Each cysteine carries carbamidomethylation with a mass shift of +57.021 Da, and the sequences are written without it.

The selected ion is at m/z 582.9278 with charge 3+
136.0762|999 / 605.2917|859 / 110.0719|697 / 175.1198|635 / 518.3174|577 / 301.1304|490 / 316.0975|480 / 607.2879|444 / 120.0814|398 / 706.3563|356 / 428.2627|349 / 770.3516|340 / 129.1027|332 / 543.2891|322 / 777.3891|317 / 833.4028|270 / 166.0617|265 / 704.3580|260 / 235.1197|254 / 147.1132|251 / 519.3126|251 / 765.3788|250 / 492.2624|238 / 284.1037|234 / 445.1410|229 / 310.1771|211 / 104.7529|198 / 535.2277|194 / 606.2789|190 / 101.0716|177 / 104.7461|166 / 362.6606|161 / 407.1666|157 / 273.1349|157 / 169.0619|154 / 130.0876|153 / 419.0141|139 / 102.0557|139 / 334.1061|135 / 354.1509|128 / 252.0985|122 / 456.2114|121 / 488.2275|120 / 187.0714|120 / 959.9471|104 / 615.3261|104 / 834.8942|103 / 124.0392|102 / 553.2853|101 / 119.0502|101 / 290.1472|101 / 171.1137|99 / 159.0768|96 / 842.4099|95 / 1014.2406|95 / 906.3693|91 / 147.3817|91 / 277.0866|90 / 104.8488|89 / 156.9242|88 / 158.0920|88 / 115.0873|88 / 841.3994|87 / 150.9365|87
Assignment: YHPHGDQAAYDAM[Oxidation]VR
Posterior probability: 0.99
PTMs: oxidation on M13
Theoretical neutral mass: 1745.7580 Da
Mass error: +2.0 ppm
Matched intensity: 41%
Backbone bonds with an ion: 7 of 14
Protein: DNA topoisomerase 4 subunit A (parC, A0ABR4RCH6)
Protein's organism: Bordetella bronchiseptica
Precursor neutral mass: 1745.762 Da
Residues whose order the peaks leave open: Y1-H2, P3-D6, Q7-A8, A12-V14
Annotation:
175.12 → y1+ +R
492.26 → y4+ +AM[Oxidation]V
607.29 → y5+ +D
770.35 → y6+ +Y
841.40 → y7+ +A
301.13 → b2+ +YH
354.15 → b6++
158.09 → y1-NH3+
428.26 → y4-CH4SO+
543.29 → y5-CH4SO+
706.36 → y6-CH4SO+
777.39 → y7-CH4SO+
273.13 → a2+
407.17 → internal PHGD
535.23 → internal PHGDQ
101.07 → imm. Q
110.07 → imm. H
136.08 → imm. Y
Further peaks fit a co-eluting peptide: EGM[Oxidation]EVSEVDR [z=2] - b2+ 187.07, y2+ 290.15, b3+ 334.11, y5+ 605.29, y6+ 704.36, y7+ 833.40

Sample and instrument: Origin (species): Bordetella bronchiseptica. Recorded for this sample: material: cells; medium: Stainer-Scholte medium. Protease for the digest: trypsin. Tandem mass spectra were obtained on Q Exactive.